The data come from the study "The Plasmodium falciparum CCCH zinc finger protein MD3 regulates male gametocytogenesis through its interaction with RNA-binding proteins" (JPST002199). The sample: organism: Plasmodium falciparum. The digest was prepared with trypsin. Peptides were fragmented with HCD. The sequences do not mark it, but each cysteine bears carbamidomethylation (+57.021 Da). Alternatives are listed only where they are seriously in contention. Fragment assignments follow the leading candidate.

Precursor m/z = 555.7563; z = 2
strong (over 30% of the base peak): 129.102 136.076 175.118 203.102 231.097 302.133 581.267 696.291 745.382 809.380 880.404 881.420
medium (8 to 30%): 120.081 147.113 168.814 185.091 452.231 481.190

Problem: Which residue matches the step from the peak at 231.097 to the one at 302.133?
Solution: Observed 71.036, residue mass 71.037, matched to alanine (A).

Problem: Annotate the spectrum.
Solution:
ion	m/z
y1	175.12
y3	452.23
y4	581.27
y5	696.29
y6	809.38
y7	880.40
b2	231.10
b3	302.13
a2	203.10
immonium Y	136.08

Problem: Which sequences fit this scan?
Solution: TEAIDEYNR (confident)